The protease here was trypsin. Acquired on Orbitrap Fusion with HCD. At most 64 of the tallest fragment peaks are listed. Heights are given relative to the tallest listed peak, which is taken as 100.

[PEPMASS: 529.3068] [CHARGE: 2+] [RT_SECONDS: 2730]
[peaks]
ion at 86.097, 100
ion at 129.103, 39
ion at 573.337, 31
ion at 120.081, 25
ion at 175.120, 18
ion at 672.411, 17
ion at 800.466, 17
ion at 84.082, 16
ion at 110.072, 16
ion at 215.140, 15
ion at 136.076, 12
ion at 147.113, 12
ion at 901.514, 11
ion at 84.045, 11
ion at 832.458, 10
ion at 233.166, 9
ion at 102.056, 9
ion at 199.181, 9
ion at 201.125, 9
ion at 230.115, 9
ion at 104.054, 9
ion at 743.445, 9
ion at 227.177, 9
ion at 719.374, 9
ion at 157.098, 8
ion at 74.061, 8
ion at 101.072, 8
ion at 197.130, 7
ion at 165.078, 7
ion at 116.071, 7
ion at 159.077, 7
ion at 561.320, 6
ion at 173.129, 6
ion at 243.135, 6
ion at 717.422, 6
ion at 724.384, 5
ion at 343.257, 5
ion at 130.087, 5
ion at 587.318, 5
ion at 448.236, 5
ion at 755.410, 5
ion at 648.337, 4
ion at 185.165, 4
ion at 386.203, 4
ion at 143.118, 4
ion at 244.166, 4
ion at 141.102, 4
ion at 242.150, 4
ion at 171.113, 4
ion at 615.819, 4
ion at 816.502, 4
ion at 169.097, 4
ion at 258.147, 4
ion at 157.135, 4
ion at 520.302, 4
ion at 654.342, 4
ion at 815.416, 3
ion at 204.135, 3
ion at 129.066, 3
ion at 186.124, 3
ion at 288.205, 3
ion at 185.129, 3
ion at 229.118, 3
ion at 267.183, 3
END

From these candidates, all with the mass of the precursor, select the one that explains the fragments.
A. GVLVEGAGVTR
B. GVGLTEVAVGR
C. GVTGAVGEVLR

C, namely GVTGAVGEVLR.

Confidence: 99%
Peak annotations: 175.120 y1, 288.205 y2, 573.337 y5, 672.411 y6, 743.445 y7, 800.466 y8, 901.514 y9, 157.098 b2, 258.147 b3, 386.203 b5, 129.103 a2, 520.302 prec-H2O^2, 101.072 internal-GA-CO, 129.066 internal-GA, 143.118 internal-AV-CO, 159.077 internal-TG, 171.113 internal-AV, 173.129 internal-VT-CO, 201.125 internal-VT, 229.118 internal-EV, 230.115 internal-TGA, 74.061 imm. T, 84.045 imm. E-H2O, 86.097 imm. L/I, 102.056 imm. E